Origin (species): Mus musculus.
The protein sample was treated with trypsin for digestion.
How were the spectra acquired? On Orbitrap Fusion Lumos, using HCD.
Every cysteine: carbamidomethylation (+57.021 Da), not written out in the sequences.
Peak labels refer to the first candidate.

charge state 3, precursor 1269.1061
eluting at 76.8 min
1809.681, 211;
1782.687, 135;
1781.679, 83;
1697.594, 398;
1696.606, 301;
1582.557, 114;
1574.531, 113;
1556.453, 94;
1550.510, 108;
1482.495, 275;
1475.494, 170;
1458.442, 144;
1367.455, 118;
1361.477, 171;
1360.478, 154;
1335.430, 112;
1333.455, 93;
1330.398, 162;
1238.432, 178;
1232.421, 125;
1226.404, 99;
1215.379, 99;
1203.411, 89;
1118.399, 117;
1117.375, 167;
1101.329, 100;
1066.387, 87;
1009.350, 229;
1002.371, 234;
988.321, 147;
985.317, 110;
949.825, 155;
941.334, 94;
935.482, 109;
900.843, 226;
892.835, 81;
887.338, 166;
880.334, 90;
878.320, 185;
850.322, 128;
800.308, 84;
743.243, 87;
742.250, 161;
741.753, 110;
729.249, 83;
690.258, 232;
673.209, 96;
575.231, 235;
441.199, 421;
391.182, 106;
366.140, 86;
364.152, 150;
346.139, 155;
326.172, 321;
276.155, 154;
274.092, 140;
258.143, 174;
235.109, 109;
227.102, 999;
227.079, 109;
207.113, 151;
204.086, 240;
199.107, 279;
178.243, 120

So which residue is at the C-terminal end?
K = lysine.

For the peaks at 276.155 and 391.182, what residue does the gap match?
The two peaks differ by 115.027; this matches aspartate (D), residue mass 115.027.

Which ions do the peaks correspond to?
207.11 (a2), 235.11 (b2), 258.14 (y2-H2O), 276.16 (y2), 326.17 (internal-DLP), 346.14 (b3-H2O), 364.15 (b3), 391.18 (y3), 441.20 (internal-PEVD), 575.23 (y5-H3PO4), 673.21 (y5), 690.26 (y6-H3PO4), 741.75 (b13++), 742.25 (b13++ isotope), 850.32 (a7), 878.32 (b7), 949.83 (y17-H3PO4++), 985.32 (y8-H3PO4), 1009.35 (b8), 1066.39 (b9), 1215.38 (y10-H3PO4), 1238.43 (b11), 1330.40 (y11-H3PO4), 1333.46 (y23-NH3++), 1361.48 (y24-H2O++), 1367.46 (b12), 1458.44 (y13-H3PO4), 1482.50 (b13), 1556.45 (y13), 1696.61 (b15), 1781.68 (a16), 1782.69 (a16 isotope), 1809.68 (b16)

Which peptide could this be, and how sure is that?
FSEMMDHMGGDEDVDLPEVDGADDDS(+79.97)QDS(+79.97)DDEK (firm)

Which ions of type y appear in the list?
y2, y3, y5 and y13.

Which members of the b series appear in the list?
b2, b3, b7, b8, b9, b11, b12, b13, b15 and b16.